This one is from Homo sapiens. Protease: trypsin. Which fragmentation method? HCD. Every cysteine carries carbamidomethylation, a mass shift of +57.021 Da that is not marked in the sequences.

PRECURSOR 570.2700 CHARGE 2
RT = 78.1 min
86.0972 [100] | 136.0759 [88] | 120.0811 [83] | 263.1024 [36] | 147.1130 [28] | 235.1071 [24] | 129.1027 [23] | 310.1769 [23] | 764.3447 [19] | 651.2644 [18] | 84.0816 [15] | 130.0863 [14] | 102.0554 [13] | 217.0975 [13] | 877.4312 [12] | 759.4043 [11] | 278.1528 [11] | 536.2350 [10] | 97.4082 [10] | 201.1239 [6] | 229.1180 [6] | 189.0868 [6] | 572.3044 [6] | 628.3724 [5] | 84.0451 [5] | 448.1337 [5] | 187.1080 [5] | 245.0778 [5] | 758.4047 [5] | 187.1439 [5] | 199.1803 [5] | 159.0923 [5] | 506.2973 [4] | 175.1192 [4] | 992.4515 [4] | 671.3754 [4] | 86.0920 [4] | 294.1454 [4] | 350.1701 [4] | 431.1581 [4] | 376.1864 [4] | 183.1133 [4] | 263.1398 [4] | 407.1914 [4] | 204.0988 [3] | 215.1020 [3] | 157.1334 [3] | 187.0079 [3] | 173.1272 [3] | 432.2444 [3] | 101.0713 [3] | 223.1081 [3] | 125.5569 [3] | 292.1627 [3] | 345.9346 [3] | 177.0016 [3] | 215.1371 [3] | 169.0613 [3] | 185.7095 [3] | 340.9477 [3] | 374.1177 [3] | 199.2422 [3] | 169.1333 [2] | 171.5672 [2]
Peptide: FDILDQ(+0.98)EMK
Assignment confidence: 99%
Chemical formula: C50H78N10O18S
Precursor error: +3.3 ppm
Bonds covered: 8 of 8
Protein match: Spectrin beta chain, erythrocytic (SPTB, P11277)
Organism: Homo sapiens
Measured neutral mass: 1138.525 Da
Fragment assignments: {"147.1130": "y_1", "278.1528": "y_2", "407.1914": "y_3", "536.2350": "y_4", "651.2644": "y_5", "764.3447": "y_6", "877.4312": "y_7", "992.4515": "y_8", "263.1024": "b_2", "376.1864": "b_3", "129.1027": "y_1-H2O", "130.0863": "y_1-NH3", "235.1071": "a_2", "201.1239": "int(DI-CO)", "229.1180": "int(DI)", "245.0778": "int(DQ(+0.98))", "374.1177": "int(DQ(+0.98)E)", "84.0451": "immonium E-H2O", "84.0816": "immonium K-NH3", "86.0972": "immonium L/I", "102.0554": "immonium E", "120.0811": "immonium F"}